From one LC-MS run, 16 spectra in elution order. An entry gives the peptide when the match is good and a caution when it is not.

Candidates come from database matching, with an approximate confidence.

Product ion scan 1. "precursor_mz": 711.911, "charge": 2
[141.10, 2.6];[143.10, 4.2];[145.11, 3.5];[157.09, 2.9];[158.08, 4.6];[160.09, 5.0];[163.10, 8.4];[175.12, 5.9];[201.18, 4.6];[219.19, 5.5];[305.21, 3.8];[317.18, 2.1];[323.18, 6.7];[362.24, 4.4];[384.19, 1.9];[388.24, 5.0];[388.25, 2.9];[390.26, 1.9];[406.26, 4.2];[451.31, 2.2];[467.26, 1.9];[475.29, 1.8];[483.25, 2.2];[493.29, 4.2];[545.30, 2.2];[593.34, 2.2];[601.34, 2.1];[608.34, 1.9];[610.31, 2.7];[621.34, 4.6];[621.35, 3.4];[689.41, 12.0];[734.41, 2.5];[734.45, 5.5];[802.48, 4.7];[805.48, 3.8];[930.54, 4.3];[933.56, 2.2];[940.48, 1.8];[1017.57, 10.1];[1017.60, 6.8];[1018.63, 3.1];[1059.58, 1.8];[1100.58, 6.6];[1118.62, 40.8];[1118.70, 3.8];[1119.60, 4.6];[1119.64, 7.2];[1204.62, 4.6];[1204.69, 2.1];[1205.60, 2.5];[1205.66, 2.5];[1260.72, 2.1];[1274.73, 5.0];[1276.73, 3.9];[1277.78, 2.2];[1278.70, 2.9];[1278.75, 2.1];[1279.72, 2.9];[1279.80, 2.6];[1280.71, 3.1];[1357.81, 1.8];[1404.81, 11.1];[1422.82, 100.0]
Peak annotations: -
Candidates: unassigned

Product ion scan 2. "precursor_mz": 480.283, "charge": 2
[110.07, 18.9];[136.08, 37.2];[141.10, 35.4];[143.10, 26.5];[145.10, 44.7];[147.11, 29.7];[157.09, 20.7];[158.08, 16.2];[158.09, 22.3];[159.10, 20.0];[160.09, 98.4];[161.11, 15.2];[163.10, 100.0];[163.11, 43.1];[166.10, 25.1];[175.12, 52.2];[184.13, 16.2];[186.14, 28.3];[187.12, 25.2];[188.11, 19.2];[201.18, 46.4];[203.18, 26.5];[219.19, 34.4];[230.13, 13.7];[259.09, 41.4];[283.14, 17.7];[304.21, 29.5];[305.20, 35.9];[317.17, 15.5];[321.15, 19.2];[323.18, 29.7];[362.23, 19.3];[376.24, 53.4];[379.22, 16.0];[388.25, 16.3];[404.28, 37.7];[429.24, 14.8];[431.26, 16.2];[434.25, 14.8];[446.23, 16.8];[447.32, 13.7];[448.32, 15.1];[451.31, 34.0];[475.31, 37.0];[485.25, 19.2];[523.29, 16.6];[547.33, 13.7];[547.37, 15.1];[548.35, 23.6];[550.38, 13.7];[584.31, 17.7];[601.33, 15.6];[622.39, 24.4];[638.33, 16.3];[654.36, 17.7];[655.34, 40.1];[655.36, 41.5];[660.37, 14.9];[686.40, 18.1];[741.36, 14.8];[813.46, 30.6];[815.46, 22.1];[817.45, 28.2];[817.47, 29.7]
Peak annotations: -
Candidates: none found

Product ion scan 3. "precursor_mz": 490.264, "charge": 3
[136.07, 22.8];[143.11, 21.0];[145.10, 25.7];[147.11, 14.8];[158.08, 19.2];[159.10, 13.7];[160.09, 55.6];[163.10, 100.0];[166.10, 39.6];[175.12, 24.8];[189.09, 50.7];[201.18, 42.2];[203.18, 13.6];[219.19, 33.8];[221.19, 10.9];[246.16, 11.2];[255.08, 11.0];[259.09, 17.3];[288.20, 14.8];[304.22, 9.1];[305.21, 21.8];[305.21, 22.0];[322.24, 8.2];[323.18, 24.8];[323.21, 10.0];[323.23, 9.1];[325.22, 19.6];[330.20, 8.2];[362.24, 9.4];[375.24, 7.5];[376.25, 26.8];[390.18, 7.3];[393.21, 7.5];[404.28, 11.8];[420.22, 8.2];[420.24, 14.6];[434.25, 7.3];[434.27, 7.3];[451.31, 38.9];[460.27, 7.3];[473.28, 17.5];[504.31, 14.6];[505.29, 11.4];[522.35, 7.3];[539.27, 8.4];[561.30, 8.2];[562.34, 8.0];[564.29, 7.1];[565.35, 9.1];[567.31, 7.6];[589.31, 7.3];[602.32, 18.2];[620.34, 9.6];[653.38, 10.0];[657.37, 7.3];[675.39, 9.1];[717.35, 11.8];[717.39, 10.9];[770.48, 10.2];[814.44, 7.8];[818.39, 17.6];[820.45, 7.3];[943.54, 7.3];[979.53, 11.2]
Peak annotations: y1 at 175.12, y2 at 288.20, intact tag at 305.21, b1 at 376.25, y4 at 473.28, b2 at 504.31, y5 at 602.32, y6 at 717.35, y7 at 818.39
Candidates:
1) [+304.2054]-AQFTDEANIR (85%)
Formula: C56[13C]7H101N18[15N]O21
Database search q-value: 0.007
Protein: Sarcosine oxidase subunit beta (TEU_04170, A0A097QSZ9)
Species: Thermococcus eurythermalis

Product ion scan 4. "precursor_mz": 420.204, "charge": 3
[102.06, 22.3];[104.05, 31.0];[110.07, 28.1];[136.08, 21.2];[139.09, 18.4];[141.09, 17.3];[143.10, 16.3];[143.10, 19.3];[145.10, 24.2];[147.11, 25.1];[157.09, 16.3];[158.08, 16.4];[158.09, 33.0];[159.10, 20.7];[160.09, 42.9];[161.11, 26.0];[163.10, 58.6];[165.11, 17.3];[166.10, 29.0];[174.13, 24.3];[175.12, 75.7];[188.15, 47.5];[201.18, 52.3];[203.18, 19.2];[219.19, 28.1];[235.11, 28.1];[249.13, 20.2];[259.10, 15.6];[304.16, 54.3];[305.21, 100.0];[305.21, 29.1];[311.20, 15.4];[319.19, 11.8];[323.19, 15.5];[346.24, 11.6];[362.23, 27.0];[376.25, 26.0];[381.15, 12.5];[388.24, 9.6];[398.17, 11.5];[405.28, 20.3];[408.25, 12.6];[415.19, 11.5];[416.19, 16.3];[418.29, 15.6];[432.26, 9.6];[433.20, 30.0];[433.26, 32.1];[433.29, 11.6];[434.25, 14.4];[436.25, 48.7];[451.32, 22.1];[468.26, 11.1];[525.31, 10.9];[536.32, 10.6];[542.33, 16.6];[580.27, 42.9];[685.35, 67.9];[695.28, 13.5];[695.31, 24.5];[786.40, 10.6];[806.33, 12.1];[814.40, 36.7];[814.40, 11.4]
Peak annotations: immonium E at 102.06, immonium M at 104.05, y1-17 at 158.09, y1 at 175.12, y2 at 304.16, y3-18 at 415.19, y3-17 at 416.19, y3 at 433.20, b1 at 436.25, a2 at 536.32, y4 at 580.27, y5 at 695.31, y6-17 at 806.33
Candidates:
1) [+304.2054]-MQDFEER (98%)
Formula: C46[13C]7H83N14[15N]O18S
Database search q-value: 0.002
Protein: Methionine--tRNA ligase (metG, A0A097QVN9)
Species: Thermococcus eurythermalis

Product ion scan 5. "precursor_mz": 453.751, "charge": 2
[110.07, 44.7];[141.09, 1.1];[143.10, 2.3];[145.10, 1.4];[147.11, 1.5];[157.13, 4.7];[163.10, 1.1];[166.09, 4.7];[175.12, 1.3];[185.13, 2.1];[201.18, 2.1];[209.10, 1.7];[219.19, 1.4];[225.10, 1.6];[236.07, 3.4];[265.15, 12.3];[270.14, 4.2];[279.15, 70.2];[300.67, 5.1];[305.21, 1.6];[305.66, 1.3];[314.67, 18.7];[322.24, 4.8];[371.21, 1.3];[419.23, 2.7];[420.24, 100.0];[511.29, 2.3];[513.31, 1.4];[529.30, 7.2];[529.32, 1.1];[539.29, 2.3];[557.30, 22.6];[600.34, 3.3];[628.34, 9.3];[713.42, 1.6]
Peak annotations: -
Candidates: unknown

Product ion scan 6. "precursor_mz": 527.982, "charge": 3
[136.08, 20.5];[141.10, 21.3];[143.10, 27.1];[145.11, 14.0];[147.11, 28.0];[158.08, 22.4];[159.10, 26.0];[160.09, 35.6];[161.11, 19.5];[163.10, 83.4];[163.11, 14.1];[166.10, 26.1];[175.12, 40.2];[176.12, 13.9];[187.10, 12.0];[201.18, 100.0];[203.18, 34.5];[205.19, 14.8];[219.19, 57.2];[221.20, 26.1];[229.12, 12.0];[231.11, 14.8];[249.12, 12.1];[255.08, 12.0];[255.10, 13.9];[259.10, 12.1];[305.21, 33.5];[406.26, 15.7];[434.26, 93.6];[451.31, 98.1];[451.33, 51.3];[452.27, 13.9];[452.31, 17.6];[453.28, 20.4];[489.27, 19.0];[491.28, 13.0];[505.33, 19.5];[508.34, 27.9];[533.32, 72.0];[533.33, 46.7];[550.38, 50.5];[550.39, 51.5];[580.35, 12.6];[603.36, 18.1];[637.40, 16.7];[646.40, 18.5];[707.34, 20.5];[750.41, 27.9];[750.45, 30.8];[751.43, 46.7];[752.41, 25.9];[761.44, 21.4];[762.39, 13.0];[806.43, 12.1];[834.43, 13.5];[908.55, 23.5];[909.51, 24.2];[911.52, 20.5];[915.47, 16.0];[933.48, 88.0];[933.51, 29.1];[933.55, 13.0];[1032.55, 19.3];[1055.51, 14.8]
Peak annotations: intact tag at 305.21, a1 at 406.26, b1 at 434.26, y1 at 451.31, a2 at 505.33, b2 at 533.32, y2 at 550.39, b3 at 646.40, b4 at 761.44, b6-18 at 915.47, b6 at 933.48, b7 at 1032.55
Candidates:
1) [+304.2054]-EVLDGDVVK[+304.2054] (90%)
Formula: C56[13C]14H120N16[15N]2O22
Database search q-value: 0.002
Protein: Pantoate kinase (TEU_01430, A0A097QRK3)
Species: Thermococcus eurythermalis

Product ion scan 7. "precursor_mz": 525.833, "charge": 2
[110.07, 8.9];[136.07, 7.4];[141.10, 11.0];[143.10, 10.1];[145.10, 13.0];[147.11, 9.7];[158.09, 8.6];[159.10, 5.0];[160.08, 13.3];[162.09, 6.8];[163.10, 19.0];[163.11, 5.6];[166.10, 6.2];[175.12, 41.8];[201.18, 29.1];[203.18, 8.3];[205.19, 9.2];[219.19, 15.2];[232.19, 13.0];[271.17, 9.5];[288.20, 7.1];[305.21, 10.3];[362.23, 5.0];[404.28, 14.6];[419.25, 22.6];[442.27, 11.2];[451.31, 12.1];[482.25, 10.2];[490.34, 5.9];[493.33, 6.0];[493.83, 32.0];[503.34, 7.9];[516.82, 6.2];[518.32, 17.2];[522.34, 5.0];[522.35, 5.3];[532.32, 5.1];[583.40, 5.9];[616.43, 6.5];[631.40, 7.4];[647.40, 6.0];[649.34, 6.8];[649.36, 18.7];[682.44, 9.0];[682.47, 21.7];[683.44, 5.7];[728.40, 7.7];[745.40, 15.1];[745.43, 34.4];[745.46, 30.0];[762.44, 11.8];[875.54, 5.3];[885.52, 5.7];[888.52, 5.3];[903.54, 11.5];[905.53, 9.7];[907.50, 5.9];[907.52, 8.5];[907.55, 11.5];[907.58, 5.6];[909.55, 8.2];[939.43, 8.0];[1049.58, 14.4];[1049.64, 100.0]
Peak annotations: -
Candidates: no peptide assigned

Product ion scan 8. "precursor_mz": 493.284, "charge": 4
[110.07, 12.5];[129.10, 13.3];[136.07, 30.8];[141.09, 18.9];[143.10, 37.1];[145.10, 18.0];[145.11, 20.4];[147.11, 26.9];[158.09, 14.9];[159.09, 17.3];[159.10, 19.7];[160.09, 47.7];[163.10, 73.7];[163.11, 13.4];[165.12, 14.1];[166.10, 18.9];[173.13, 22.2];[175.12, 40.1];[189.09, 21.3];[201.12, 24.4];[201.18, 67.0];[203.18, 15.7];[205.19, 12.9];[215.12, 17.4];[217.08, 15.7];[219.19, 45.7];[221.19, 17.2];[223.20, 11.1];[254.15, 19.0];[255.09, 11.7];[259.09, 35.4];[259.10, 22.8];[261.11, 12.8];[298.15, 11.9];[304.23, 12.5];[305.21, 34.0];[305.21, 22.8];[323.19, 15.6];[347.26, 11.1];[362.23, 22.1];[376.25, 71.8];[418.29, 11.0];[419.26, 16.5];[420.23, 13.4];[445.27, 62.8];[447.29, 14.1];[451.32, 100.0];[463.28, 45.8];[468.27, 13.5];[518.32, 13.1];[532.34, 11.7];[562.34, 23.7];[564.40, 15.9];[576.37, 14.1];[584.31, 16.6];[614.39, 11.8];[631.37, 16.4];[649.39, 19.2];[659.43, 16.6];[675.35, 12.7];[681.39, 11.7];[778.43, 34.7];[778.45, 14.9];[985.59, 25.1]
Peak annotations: GSN internal at 259.10, intact tag at 305.21, b1 at 362.23, b2-18 at 445.27, y1 at 451.32, b2 at 463.28, b3 at 562.34, y2 at 564.40, b4-18 at 631.37, b4 at 649.39, b5 at 778.43
Candidates:
1) [+304.2054]-GTVSEVATVGSNLK[+304.2054] (65%)

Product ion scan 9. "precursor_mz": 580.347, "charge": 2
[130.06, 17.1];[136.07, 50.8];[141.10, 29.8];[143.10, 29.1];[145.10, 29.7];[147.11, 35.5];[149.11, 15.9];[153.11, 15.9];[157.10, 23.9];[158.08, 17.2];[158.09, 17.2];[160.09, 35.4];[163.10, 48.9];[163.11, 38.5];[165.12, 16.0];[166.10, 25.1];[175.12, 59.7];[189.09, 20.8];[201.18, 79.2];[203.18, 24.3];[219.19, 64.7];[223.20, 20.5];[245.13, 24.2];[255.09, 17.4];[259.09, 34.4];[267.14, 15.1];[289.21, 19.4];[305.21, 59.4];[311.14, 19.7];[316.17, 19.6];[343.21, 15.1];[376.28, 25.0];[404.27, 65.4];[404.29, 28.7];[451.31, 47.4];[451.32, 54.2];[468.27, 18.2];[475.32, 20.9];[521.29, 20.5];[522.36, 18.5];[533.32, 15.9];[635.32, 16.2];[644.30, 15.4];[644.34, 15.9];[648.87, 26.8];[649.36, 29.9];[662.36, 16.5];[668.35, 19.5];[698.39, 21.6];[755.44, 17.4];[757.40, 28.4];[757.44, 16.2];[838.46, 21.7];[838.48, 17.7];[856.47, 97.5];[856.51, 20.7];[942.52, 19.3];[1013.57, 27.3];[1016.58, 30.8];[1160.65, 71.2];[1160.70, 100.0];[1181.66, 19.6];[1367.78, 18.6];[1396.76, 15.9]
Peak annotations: -
Candidates: unidentified

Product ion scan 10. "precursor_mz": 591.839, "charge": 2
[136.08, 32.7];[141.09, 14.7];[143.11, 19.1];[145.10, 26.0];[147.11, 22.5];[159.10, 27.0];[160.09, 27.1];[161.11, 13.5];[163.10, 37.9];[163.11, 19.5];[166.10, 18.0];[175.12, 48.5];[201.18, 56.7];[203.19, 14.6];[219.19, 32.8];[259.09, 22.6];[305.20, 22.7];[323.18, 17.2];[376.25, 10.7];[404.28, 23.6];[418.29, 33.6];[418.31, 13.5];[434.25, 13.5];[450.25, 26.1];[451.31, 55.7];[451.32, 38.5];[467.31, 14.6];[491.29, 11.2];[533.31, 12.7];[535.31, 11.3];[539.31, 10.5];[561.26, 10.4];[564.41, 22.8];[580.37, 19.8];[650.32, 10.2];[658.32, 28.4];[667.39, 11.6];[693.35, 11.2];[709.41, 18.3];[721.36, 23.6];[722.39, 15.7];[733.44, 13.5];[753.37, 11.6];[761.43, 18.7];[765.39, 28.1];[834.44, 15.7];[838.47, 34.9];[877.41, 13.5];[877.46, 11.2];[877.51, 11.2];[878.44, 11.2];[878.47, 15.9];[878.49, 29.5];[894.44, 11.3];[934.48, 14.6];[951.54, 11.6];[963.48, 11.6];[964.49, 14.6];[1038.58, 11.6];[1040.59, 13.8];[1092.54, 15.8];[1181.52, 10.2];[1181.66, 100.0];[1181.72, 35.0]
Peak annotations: -
Candidates: none found

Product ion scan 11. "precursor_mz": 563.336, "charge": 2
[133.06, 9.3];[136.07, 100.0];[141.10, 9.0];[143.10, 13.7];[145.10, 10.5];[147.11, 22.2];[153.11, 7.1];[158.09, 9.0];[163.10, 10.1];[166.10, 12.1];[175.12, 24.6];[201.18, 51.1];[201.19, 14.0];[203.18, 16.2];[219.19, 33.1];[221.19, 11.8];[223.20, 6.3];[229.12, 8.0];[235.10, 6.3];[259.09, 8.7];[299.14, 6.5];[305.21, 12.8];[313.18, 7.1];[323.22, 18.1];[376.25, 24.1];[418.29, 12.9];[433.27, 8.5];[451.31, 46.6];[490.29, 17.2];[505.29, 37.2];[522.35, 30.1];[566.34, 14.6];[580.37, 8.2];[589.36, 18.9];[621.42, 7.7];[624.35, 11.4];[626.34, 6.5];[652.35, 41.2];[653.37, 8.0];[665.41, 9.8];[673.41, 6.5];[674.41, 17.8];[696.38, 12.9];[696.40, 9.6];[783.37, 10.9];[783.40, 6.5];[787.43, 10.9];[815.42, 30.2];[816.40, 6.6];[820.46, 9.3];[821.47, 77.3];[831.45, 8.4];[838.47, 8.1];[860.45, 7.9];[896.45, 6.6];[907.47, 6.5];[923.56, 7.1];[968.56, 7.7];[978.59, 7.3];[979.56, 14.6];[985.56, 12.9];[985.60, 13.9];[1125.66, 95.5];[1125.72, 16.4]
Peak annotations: -
Candidates: none found

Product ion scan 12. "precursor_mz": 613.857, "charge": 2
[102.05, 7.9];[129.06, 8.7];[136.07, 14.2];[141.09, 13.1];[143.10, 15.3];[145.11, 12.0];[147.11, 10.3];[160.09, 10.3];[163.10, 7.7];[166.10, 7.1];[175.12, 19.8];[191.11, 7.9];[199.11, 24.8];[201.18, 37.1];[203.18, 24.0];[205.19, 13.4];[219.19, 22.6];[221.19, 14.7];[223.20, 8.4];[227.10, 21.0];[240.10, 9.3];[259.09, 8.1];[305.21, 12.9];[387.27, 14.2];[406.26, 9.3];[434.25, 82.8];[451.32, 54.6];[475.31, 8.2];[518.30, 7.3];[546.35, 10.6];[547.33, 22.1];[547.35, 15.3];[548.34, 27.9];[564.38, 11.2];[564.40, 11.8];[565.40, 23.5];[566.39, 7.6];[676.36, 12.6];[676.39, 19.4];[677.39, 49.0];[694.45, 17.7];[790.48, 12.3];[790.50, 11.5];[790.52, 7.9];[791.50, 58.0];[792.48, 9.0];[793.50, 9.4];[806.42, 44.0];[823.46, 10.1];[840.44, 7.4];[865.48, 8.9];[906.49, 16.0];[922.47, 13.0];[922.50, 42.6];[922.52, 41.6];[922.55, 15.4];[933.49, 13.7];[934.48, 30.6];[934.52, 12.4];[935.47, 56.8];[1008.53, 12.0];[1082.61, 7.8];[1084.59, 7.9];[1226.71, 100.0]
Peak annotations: -
Candidates: no reliable match

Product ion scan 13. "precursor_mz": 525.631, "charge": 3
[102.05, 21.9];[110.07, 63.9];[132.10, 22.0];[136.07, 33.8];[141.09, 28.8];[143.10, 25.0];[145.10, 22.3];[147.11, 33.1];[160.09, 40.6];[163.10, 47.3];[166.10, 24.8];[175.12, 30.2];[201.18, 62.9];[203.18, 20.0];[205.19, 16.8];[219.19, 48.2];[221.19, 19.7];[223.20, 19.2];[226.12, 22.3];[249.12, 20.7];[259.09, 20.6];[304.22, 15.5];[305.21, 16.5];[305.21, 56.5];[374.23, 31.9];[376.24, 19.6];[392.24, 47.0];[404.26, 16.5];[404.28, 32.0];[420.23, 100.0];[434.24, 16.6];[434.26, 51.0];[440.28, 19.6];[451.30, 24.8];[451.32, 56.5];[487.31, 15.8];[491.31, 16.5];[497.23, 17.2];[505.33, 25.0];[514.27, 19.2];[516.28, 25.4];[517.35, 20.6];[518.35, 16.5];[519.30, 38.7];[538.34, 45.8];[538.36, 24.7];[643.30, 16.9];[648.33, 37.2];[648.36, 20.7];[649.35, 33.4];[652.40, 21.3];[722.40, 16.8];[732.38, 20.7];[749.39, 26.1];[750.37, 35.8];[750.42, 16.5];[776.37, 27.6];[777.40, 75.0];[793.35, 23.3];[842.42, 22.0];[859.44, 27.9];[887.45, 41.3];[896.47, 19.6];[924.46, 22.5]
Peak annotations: immonium E at 102.05, intact tag at 305.21, a1 at 392.24, y1 at 451.32, a2 at 491.31, b2 at 519.30, b3 at 648.36, a4 at 749.39, b4 at 777.40, a5 at 896.47, b5 at 924.46
Candidates:
1) [+304.2054]-DVEEFLSK[+304.2054] (75%)

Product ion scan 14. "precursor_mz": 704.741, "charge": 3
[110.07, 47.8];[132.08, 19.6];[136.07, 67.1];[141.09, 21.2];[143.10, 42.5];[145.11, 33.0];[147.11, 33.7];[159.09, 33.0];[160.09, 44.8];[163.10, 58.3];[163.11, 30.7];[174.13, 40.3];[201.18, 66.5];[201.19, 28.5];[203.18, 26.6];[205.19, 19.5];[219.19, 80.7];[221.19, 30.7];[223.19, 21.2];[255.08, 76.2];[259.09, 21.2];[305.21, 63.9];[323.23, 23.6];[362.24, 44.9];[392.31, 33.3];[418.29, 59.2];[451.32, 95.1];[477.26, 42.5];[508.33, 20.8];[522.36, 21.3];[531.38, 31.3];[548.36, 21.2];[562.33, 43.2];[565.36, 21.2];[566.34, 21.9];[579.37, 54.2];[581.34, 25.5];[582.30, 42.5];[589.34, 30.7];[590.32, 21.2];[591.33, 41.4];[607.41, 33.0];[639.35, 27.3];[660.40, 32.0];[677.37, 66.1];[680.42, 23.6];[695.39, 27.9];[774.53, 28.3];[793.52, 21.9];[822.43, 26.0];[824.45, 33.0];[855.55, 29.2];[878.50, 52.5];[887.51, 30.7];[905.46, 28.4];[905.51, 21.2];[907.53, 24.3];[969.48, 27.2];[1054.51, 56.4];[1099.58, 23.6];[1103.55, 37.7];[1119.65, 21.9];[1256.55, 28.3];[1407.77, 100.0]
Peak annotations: immonium Y at 136.07, intact tag at 305.21, b1 at 418.29, y1 at 451.32, y3 at 607.41, b3 at 680.42, b4 at 793.52
Candidates:
1) [+304.2054]-LYVINTVDGPEGVK[+304.2054] (35%)

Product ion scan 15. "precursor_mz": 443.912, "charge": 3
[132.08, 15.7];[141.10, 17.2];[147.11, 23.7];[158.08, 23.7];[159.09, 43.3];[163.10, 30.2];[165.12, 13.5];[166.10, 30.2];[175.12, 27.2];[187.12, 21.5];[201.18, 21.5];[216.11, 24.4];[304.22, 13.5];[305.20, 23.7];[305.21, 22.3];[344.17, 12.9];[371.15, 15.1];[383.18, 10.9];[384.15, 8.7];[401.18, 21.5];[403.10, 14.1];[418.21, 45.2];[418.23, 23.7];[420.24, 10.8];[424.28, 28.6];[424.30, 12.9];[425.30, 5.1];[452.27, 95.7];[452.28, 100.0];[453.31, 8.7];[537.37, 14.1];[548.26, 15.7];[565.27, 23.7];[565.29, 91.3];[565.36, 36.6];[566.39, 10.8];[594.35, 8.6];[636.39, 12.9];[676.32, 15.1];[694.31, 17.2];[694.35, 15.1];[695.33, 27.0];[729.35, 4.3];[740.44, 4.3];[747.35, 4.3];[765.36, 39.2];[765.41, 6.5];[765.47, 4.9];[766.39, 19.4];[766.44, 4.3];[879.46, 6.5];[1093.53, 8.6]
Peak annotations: immonium W at 159.09, y1 at 175.12, y2-17 at 344.17, y3-17 at 401.18, y3 at 418.21, a1 at 424.28, b1 at 452.28, a2 at 537.37, y4-17 at 548.26, y4 at 565.29, b2 at 565.36, b3 at 636.39, y5-18 at 676.32, y6-18 at 747.35, y6 at 765.36
Candidates:
1) [+304.2054]-FLAEFGWR (95%)
Formula: C58[13C]7H92N15[15N]O14
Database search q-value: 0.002
Protein: Ribonuclease P protein component 2 (rnp2, A0A097QSM0)
Species: Thermococcus eurythermalis

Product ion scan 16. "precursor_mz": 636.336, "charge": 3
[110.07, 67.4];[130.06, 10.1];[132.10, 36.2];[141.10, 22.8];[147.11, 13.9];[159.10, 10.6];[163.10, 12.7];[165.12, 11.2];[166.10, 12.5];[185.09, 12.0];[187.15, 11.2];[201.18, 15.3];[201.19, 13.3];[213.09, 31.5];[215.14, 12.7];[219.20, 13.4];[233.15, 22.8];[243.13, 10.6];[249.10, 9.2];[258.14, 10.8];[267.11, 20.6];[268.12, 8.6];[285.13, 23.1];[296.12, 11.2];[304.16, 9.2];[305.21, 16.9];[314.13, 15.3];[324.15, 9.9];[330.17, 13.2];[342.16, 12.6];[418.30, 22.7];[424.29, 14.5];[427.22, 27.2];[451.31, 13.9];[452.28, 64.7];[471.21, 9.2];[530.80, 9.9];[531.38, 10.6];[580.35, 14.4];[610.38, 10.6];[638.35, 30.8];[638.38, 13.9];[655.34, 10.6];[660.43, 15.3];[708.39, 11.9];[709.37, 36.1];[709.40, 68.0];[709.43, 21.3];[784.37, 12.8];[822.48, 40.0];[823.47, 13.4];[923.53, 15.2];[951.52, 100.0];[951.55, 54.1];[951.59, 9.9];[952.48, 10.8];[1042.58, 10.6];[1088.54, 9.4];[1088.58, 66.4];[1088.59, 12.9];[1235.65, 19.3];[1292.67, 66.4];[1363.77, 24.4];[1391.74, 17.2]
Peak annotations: -
Candidates: no peptide assigned

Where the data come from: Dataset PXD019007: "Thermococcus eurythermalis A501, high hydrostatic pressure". The sample analysed here came from Thermococcus eurythermalis. Quantitative proteomics of the hyperthermophilic, piezophilic archaeon Thermococcus eurythermalis A501 under extreme stresses, here high hydrostatic pressure. Cells grown at 40 MPa (at 85°C and 95°C) were compared with the optimal condition (85°C, pH 7, 2.3% NaCl, 10 MPa), using quadruplicate cultures and 8-plex iTRAQ labelling. Sample details: strain: A501; material: cells; medium: Thermococcales rich medium; genome: CP008887-CP008888. Cleavage enzyme: trypsin. The mass spectrometer was TripleTOF 5600.